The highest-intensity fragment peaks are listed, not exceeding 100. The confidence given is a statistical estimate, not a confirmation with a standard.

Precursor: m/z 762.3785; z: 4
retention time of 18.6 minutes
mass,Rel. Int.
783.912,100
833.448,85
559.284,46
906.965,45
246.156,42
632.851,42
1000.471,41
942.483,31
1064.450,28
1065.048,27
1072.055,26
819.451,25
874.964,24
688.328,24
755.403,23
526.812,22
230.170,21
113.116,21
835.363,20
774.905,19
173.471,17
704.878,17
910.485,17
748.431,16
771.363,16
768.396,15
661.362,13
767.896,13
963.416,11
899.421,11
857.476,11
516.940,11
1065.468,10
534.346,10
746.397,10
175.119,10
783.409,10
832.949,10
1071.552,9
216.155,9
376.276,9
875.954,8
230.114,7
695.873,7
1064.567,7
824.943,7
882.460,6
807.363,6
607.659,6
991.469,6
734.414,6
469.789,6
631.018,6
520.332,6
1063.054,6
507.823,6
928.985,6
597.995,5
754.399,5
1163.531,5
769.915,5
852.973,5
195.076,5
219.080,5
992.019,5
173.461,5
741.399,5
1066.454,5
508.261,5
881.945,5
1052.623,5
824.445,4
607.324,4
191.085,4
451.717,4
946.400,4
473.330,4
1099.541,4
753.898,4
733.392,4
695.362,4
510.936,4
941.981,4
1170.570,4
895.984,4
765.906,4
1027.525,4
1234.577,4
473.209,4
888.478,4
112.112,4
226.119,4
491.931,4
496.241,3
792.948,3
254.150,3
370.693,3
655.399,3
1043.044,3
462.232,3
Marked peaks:
y1 175.119
M[Oxidation]A-28 internal 191.085
M[Oxidation]A internal 219.080
TQ internal 230.114
intact tag 230.170
y2 246.156
y4 462.232
b4^2+ 469.789
y8-18^2+ 473.209
b5^2+ 526.812
y5 559.284
b7^2+ 632.851
b8^2+ 661.362
y6 688.328
b9-18^2+ 695.873
b9^2+ 704.878
b10-18^2+ 746.397
b10^2+ 755.403
y7-64 771.363
b11-18^2+ 774.905
b11^2+ 783.912
b12-18^2+ 824.445
b12-18^2+ M+1 824.943
b12^2+ 833.448
y7 835.363
y8-64 899.421
b13^2+ 906.965
b14^2+ 942.483
y8-17 946.400
y8 963.416
b15^2+ 992.019
y9-64 1000.471
b5 1052.623
y10-64 1099.541
y10 1163.531
y11-64 1170.570
y11 1234.577
Peptide: [TMT6plex]-STYK[TMT6plex]NPDGSTGVM[Oxidation]AVTQM[Oxidation]EPTDAR
Est. probability: 99%
Mods: a TMT 6/10/11-plex tag on the N-terminus, a TMT 6/10/11-plex tag on K4, oxidation on M13 and oxidation on M18; Elemental formula: C121[13C]8H210N32[15N]2O46S2; Calculated monoisotopic mass: 3045.4789 Da; Intensity explained: 58%; Cleavages seen: 18 of 23; Species: Chaetomium thermophilum; Neutral mass: 3045.485 Da

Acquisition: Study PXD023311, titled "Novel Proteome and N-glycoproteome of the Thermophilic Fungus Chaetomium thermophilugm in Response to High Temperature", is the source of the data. The specimen is from Thermochaetoides thermophila. The sample: strain: CGMCC 3.17990; material: mycelium; medium: CCM medium; time: 3 days growth; temperature: 30, 50 and 55 °C mixed in one TMT set; fraction: 1. Protease used: trypsin. Measured on Q Exactive Plus (HCD).